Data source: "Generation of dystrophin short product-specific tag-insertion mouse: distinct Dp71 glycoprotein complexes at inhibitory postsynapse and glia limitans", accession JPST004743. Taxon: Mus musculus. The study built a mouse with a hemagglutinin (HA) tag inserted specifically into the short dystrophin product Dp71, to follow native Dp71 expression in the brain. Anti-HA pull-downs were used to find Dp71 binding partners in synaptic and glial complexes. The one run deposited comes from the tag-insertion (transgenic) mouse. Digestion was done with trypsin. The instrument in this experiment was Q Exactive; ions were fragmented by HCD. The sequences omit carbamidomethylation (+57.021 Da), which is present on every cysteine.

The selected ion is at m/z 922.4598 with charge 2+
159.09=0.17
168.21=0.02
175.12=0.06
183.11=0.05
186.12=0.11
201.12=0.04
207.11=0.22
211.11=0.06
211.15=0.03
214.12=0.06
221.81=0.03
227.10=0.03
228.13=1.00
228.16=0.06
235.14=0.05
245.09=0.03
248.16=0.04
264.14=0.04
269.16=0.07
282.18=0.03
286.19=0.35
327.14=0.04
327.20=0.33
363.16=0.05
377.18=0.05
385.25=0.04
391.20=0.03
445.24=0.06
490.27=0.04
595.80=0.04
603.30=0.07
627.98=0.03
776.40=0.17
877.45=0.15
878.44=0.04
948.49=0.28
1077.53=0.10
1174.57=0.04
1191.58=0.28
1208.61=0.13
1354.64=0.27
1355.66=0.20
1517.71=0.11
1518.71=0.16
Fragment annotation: 186.12 [int NV-CO]; 211.11 [b2-NH3+]; 214.12 [int NV]; 228.13 [b2+]; 269.16 [y2-NH3+]; 286.19 [y2+]; 327.14 [int YY]; 327.20 [b3+]; 377.18 [int NVY]; 385.25 [y3+]; 490.27 [b4+]; 776.40 [y7+]; 877.45 [y8+]; 948.49 [y9+]; 1077.53 [y10+]; 1191.58 [y11+]; 1354.64 [y12+]; 1517.71 [y13+]; 1518.71 [y13+ isotope]
Candidate peptides:
  INVYYNEATGGNYVPR[+14.0157] | 0.60
Neutral mass: 1842.905 Da